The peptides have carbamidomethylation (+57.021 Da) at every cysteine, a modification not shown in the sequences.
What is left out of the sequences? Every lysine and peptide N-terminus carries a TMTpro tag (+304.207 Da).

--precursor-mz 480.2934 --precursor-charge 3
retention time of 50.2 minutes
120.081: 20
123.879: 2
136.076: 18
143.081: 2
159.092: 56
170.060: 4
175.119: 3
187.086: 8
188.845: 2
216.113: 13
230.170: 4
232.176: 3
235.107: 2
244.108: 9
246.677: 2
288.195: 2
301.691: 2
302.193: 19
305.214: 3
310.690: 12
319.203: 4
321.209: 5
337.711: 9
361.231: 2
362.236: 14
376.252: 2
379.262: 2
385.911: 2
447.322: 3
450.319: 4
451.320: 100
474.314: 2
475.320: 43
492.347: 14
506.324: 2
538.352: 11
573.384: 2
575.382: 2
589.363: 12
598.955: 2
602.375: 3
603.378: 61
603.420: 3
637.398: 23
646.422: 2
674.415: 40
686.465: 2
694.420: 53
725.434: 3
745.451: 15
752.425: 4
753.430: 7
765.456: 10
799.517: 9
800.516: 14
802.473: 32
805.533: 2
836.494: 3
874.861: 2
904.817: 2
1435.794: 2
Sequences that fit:
1. GLQAAGWK (0.99)
Elemental formula: C54[13C]14H109N13[15N]4O16; Precursor error: -0.4 ppm; Intensity explained: 70%; Backbone bonds with an ion: 7 of 7; Source protein: RUS family member 1 (Rusf1, Q91W34); Protein's organism: Mus musculus; Neutral mass: 1437.858 Da
Peaks accounted for: int. AA 143.081, imm W 159.092, int. GW-CO 216.113, int. GW 244.108, cleaved tag 305.214, y2-NH3++ 310.690, y2++ 319.203, b1 362.236, a2 447.322, y1 451.320, b2 475.320, a3 575.382, b3 603.378, y2 637.398, a4 646.422, b4 674.415, y3 694.420, b5 745.451, y4 765.456, b6 802.473, y5 836.494

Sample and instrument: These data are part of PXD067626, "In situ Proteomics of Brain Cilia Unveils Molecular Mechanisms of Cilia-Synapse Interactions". In terms of species, the sample is from Mus musculus. Recorded for this sample: extract: streptavidin-enriched biotinylated proteins; fraction: fraction 10. Proteolysis was carried out with trypsin. Which fragmentation method? HCD.